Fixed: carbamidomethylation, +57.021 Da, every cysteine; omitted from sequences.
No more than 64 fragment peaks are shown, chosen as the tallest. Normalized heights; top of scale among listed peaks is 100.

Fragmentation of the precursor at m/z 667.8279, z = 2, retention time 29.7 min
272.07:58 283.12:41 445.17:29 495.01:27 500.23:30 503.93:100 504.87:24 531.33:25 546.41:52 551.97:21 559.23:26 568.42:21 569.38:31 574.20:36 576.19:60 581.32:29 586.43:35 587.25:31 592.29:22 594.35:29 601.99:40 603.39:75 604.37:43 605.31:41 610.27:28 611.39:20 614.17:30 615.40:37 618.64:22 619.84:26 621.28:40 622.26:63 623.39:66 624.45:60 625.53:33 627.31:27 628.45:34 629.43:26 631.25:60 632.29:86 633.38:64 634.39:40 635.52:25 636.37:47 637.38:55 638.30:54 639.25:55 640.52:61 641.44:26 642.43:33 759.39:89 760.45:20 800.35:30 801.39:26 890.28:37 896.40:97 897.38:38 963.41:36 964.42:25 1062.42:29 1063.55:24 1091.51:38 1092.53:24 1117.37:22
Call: YFQHNAELNAK
Reliability: secure, 99%
Mods: none; Chemical formula: C60H87N17O18; Explained intensity: 22%; Bond coverage: 6 of 10; Order not shown by the fragments: F2-Q3, N5-A6, L8-N9, A10-K11
Peak assignments:
- 896.40: y8
- 759.39: y7
- 576.19: b4
- 283.12: a2
- 897.38: y8+i
- 890.28: b7
- 574.20: y5
- 586.43: y10(2+)
- 445.17: y4
- 627.31: y6-H2O
- 559.23: b4-NH3
- 1117.37: b9
- 760.45: y7+i

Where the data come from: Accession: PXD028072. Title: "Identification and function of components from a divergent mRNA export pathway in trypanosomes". The sample material stems from Trypanosoma cruzi Dm28c. Sample details: strain: Dm28c; genotype: wild type. The protein sample was treated with trypsin for digestion. Acquisition was done on LTQ Orbitrap XL ETD. Expect fragment mass errors of up to 0.5 m/z.